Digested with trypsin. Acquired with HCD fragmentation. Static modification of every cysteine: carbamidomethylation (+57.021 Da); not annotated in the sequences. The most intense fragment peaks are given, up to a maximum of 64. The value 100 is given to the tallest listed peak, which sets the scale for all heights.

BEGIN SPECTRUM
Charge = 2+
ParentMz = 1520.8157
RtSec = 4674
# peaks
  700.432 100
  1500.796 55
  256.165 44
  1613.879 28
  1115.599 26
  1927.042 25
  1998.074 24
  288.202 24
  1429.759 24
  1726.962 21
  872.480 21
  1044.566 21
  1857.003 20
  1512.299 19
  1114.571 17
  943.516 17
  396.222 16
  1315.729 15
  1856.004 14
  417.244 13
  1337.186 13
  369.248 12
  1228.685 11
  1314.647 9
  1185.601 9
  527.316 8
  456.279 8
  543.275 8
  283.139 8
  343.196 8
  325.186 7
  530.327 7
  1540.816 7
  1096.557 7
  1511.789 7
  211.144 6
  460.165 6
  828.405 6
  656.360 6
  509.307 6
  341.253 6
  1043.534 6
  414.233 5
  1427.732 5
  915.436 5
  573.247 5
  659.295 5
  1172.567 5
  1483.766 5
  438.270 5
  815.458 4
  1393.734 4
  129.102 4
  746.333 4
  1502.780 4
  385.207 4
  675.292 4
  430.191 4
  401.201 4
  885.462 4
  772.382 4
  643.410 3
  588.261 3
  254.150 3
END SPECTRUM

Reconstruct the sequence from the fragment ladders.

For the precursor at m/z 1520.8157 in charge state 2+, the neutral mass is 3039.617 Da.

The y series goes from the C-terminus, and its starting value is water plus a proton (19.018):
y2 288.202: +269.184 = maybe L/I + R; order not shown
y3 417.244: +129.042 = E
y4 530.327: +113.083 = L/I
y5 643.410: +113.083 = L/I
y6 700.432: +57.022 = G
y7 815.458: +115.026 = D
y8 872.480: +57.022 = G
y9 943.516: +71.036 = A
y10 1044.566: +101.050 = T
y11 1115.599: +71.033 = A
y12 1228.685: +113.086 = L/I
y14 1429.759: +201.074 = maybe N + S; order not shown
y15 1500.796: +71.037 = A
y16 1613.879: +113.083 = L/I
y17 1726.962: +113.083 = L/I
y18 1856.004: +129.042 = E
y19 1927.042: +71.038 = A
y20 1998.074: +71.032 = A
From the final y ion to the full peptide (MH+): 1042.55 = a stretch that the mass alone does not identify

b ions read from the N-terminal end; the starting point is a proton (1.007):
b 256.165: +255.158 = maybe R + V; order not shown
b 369.248: +113.083 = L/I
b 456.279: +87.031 = S
b 527.316: +71.037 = A
b 656.360: +129.044 = E
b 828.405: +172.045 = maybe D + G; order not shown
b 915.436: +87.031 = S
b 1043.534: +128.098 = K
b 1114.571: +71.037 = A
b 1185.601: +71.030 = A
b 1314.647: +129.046 = E
b 1427.732: +113.085 = L/I
b 1540.816: +113.084 = L/I

From these steps alone: [255.158 Da]LSAE[172.045 Da]SKAAELLA[201.074 Da]LATAGDGLLE[269.184 Da]. L is written for L/I.

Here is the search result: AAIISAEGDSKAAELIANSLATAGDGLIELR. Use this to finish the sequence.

- AAI: calculated 255.158, observed 255.158
- GD: calculated 172.048, observed 172.045
- NS: calculated 201.075, observed 201.074
- LR: calculated 269.185, observed 269.184
Calculated mass 3039.609 Da; observed 3039.617 Da.

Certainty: very high
Peak assignments:
288.202  y2
417.244  y3
530.327  y4
643.410  y5
700.432  y6
815.458  y7
872.480  y8
943.516  y9
1044.566  y10
1115.599  y11
1228.685  y12
1429.759  y14
1500.796  y15
1613.879  y16
1726.962  y17
1856.004  y18
1927.042  y19
1998.074  y20
256.165  b3
369.248  b4
456.279  b5
527.316  b6
656.360  b7
828.405  b9
915.436  b10
1043.534  b11
1114.571  b12
1185.601  b13
1314.647  b14
1427.732  b15
1540.816  b16
1483.766  y15-NH3
438.270  b5-H2O
509.307  b6-H2O
1096.557  b12-H2O
341.253  a4
1511.789  precursor-H2O++
1512.299  precursor-NH3++
385.207  internal-AAEL
401.201  internal-ISAE
1857.003  y18 isotope